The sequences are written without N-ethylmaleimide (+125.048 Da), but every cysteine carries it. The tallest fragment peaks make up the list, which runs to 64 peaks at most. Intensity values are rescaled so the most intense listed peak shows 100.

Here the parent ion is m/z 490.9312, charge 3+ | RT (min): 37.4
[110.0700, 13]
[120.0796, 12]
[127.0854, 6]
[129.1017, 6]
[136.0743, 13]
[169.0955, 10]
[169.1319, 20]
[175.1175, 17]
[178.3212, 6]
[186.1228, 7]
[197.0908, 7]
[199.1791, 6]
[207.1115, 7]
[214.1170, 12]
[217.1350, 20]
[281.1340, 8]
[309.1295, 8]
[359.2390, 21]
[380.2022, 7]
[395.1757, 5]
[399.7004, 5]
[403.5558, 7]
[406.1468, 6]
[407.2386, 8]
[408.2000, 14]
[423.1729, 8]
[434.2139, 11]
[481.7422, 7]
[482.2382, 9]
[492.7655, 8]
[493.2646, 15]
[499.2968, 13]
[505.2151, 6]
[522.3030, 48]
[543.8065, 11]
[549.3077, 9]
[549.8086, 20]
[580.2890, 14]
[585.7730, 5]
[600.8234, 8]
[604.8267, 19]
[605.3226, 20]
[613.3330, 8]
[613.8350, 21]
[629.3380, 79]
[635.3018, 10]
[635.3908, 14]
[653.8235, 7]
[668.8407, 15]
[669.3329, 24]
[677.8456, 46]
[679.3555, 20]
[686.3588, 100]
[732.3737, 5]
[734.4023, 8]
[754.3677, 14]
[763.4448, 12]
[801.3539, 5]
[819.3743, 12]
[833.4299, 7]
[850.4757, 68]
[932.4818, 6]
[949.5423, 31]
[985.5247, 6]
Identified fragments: y1 +R (175.1175) | y3 +AI (359.2390) | y4 +Y (522.3030) | y5 +I (635.3908) | y6 +Q (763.4448) | y7 +S (850.4757) | y8 +V (949.5423) | y9(2+) +H (543.8065) | y11(2+) +GG (600.8234) | y12(2+) +G (629.3380) | y13(2+) +N (686.3588) | b2 +VN (214.1170) | y13-NH3(2+) (677.8456) | b2-NH3 (197.0908) | b6-NH3 (505.2151) | b9-NH3 (819.3743) | a2 (186.1228) | GGGH internal (309.1295) | imm(H) (110.0700) | imm(Y) (136.0743)
Hits: {"VNGGGHVSQIYAIR": "high, 99%"}
PTMs: none | Error: -1.5 ppm | Intensity explained: 53% | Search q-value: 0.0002 | Protein match: 40S ribosomal protein S16 (B0I71DRAFT_130800, A0A1D8N7N3) | Protein positions: 67-80 | Precursor neutral mass: 1469.772 Da

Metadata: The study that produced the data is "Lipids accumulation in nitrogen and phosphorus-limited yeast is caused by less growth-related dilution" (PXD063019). Species in the dataset: Yarrowia lipolytica and Rhodotorula toruloides. The sample: strain: IFO0880; material: cells; method: label-free data-dependent acquisition, Orbitrap Fusion Lumos. Proteolysis: trypsin. Ion dissociation was performed by HCD.